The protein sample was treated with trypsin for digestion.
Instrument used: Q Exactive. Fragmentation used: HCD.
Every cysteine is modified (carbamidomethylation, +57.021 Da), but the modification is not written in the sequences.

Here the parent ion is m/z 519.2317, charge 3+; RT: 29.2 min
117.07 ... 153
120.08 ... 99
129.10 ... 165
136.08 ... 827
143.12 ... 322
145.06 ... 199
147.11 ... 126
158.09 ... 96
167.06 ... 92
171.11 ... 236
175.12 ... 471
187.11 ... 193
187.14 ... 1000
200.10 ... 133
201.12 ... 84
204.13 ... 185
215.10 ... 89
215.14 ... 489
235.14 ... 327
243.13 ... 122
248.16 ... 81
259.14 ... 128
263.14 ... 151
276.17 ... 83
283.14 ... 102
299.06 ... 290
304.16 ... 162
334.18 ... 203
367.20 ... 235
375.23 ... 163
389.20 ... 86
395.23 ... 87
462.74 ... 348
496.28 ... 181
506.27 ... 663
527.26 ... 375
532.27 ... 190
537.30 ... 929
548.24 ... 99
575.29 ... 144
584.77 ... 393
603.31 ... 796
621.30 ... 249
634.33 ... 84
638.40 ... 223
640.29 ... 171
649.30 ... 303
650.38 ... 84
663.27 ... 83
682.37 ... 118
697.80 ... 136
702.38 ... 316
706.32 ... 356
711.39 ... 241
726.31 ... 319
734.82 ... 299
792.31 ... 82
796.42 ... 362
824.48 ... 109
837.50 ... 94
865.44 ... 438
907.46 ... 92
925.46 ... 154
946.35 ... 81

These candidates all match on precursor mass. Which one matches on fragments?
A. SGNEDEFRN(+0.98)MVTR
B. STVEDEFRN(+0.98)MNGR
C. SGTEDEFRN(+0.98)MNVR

A - SGNEDEFRN(+0.98)MVTR. b and y ions matched to peaks: 13 for A, 2 for B and 4 for C.

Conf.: high, 99%
Labelled peaks: a2 at 117.07 | imm F at 120.08 | b2 at 145.06 | y1-NH3 at 158.09 | y1 at 175.12 | y2-NH3 at 259.14 | y2 at 276.17 | y3 at 375.23 | y6++ at 389.20 | y7++ at 462.74 | y4 at 506.27 | y8++ at 527.26 | int DEFR at 548.24 | y9++ at 584.77 | y5 at 621.30 | y10-H2O++ at 640.29 | y10++ at 649.30 | y11-NH3++ at 697.80 | y11++ at 706.32 | y12-NH3++ at 726.31 | y12++ at 734.82